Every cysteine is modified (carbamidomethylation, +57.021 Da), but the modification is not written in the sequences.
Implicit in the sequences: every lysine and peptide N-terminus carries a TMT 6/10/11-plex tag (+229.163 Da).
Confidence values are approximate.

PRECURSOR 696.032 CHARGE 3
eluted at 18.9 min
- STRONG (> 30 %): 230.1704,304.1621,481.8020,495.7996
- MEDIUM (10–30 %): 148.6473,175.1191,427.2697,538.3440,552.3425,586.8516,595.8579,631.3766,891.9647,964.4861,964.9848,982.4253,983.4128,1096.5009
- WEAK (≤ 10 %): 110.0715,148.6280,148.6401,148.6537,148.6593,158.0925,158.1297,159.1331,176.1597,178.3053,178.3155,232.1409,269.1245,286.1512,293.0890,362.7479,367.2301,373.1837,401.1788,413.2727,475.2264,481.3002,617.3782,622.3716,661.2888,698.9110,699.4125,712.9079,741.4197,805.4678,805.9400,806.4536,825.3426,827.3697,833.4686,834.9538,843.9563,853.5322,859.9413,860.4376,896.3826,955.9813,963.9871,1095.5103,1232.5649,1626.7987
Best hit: HKEHISAYGEGN(+0.98)ER [probable]
Molecular formula: C84[13C]8H142N24[15N]2O29; Calculated monoisotopic mass: 2085.0645 Da; Intensity explained: 58%; Bond coverage: 12 of 13; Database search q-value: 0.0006; Stretches of unproven order: G11-N12
Labelled peaks:
175.1191 → y1
304.1621 → y2
825.3426 → y7
896.3826 → y8
983.4128 → y9
1096.5009 → y10
860.4376 → y13^2+
367.2301 → b1
362.7479 → b2^2+
853.5322 → b3
427.2697 → b3^2+
495.7996 → b4^2+
552.3425 → b5^2+
595.8579 → b6^2+
631.3766 → b7^2+
712.9079 → b8^2+
741.4197 → b9^2+
805.9400 → b10^2+
891.9647 → b12^2+
158.0925 → y1-NH3
286.1512 → y2-H2O
401.1788 → y3-H2O
586.8516 → b6-H2O^2+
622.3716 → b7-H2O^2+
110.0715 → imm(H)
230.1704 → intact tag

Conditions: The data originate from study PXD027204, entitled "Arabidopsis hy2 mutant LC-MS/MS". The analysed material came from Arabidopsis thaliana. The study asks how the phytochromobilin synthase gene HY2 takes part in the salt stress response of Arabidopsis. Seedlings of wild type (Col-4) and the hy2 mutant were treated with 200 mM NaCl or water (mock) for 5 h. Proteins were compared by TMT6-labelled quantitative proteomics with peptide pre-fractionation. Conditions of this sample: strain: Col-4; material: seedlings; genotype: wild type; medium: half-strength Murashige and Skoog, 1% sucrose, agar; fraction: 5. Digestion of the proteins employed trypsin. Instrument and fragmentation method: Orbitrap Fusion Lumos, HCD.